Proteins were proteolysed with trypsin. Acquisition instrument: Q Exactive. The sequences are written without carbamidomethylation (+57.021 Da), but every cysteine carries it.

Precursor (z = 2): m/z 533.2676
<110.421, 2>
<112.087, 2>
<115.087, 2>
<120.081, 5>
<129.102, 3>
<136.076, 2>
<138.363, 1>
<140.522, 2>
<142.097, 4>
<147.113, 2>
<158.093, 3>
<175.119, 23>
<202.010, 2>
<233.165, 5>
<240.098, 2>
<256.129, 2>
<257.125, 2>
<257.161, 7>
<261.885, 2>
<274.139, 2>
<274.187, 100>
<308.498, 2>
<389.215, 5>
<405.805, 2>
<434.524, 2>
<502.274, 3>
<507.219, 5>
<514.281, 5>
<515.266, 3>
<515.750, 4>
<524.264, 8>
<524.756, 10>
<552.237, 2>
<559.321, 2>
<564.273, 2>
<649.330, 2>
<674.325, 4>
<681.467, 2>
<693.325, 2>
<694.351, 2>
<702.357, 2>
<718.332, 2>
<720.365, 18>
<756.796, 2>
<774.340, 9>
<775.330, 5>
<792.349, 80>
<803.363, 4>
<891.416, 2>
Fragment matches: R-NH3 immonium (112.09) | y1-NH3 (158.09) | y1 (175.12) | b2-NH3 (240.10) | b2 (257.13) | y2-NH3 (257.16) | y2 (274.19) | y3 (389.22) | b4 (507.22) | p-H2O 2+ (524.26) | p-NH3 2+ (524.76) | y5 (559.32) | y6-NH3 (693.33) | b7-H2O (774.34) | b7-NH3 (775.33) | b7 (792.35) | b8 (891.42)
Likeliest peptide: QQVEAVDVR with a sodium ion in place of a proton (+21.982 Da) (unlocalised)
Probability correct: 0.90
Other contenders: nothing close